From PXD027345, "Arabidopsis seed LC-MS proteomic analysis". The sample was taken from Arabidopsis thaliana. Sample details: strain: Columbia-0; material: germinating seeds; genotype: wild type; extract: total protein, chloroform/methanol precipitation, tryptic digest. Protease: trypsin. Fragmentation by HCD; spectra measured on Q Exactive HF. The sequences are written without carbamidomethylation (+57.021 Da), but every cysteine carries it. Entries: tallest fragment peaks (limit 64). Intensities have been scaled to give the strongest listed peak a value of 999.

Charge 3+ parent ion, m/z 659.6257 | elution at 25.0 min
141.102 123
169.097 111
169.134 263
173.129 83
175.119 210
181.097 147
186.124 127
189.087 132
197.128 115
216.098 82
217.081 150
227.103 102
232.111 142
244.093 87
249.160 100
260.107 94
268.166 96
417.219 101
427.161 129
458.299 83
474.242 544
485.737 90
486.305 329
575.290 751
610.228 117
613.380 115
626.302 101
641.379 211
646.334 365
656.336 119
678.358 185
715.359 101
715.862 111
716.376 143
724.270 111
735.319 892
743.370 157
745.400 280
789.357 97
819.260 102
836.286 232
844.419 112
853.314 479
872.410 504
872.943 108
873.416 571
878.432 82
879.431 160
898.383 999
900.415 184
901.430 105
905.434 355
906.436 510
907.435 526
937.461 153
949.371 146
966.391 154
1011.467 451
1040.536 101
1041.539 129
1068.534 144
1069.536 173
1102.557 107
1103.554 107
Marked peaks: 175.119 y1 +R | 417.219 y4 +GQG | 474.242 y5 +G | 575.290 y6 +T | 735.319 y7 +C | 898.383 y8 +Y | 1011.467 y9 +L | 610.228 b5 | 724.270 b6 +N | 853.314 b7 +E | 966.391 b8 +I | 836.286 b7-17 | 949.371 b8-17 | 216.098 internal TGG
Match: YNM[+15.9949]NANEILYCTGGQGR
Estimated confidence: 0.99
Modified residues: oxidation on M3
Monoisotopic mass: 1975.8516 Da
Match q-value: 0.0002
Neutral mass: 1975.855 Da
Order not fixed by the main ion series: Y1-A5, G14-G16